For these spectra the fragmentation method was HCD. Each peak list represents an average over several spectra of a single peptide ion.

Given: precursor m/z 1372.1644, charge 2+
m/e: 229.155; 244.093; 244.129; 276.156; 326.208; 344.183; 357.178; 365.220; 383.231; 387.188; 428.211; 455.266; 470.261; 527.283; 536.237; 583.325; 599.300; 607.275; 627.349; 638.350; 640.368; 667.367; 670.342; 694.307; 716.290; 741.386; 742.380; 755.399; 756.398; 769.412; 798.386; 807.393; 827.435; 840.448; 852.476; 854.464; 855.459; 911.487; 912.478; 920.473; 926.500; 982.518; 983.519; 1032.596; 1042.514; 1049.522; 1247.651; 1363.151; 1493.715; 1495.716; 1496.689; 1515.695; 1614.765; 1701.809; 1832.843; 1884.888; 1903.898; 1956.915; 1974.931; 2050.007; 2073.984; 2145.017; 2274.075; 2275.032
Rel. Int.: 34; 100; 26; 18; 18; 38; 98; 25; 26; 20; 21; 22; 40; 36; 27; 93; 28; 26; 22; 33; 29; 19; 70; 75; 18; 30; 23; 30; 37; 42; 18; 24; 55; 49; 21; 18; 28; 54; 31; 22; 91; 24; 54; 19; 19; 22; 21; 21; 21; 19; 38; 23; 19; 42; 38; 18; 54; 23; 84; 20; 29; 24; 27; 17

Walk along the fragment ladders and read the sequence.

Converting the precursor at m/z 1372.1644 (2+) to neutral mass gives 2742.314 Da.

For the y series, read from the C-terminus and start from water plus a proton (19.018):
y2 276.156: +257.138 = maybe E + K, or R + T; order not shown
y4 536.237: +260.081 = maybe E + M; order not shown
y5 607.275: +71.038 = A
y6 694.307: +87.032 = S
y7 807.393: +113.086 = L/I
y8 920.473: +113.080 = L/I
y9 1049.522: +129.049 = E
y11 1247.651: +198.129 = possibly V + V
y 1515.695: +268.044 = a gap, left open
y 1614.765: +99.070 = V
y 1701.809: +87.044 = S
y 1832.843: +131.034 = M
y 1903.898: +71.055 = A
y 1974.931: +71.033 = A
y 2073.984: +99.053 = V
y 2145.017: +71.033 = A
y 2274.075: +129.058 = E
Last y ion to MH+: 469.25 = a gap, left open

The b series goes from the N-terminus, and its starting value is a proton (1.007):
b2 244.093: +243.086 = maybe D + Q, or E + N, or G + W; order not shown
b3 357.178: +113.085 = L/I
b4 470.261: +113.083 = L/I
b5 599.300: +129.039 = E
b6 670.342: +71.042 = A
b7 769.412: +99.070 = V
b8 840.448: +71.036 = A
b9 911.487: +71.039 = A
b10 1042.514: +131.027 = M
b 2050.007: +1007.493 = a gap, left open

Sequence with mass gaps: <gap 243.086>LLEAVAAMSV<gap 268.044><gap 198.129>ELLSA<gap 260.081><gap 257.138>. Each L may be isoleucine.

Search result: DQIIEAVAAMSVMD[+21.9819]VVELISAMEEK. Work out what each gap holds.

DQ weighs 243.086, for the gap of 243.086.
MD[+21.9819] weighs 268.049, for the gap of 268.044.
VV weighs 198.137, for the gap of 198.129.
ME weighs 260.083, for the gap of 260.081.
EK weighs 257.138, for the gap of 257.138.
The whole peptide comes to 2742.314 Da, against 2742.314 measured.

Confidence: 99%
Fragment assignments:
244.093	b2
276.156	y2
357.178	b3
387.188	y3-H2O
470.261	b4
536.237	y4
599.300	b5
607.275	y5
670.342	b6
694.307	y6
769.412	b7
807.393	y7
840.448	b8
911.487	b9
912.478	b9+i
920.473	y8
1042.514	b10
1049.522	y9
1247.651	y11
1363.151	precursor-H2O^2
1496.689	b14
1515.695	y13
1614.765	y14
1701.809	y15
1832.843	y16
1903.898	y17
1956.915	y18-H2O
1974.931	y18
2050.007	b19
2073.984	y19
2145.017	y20
2274.075	y21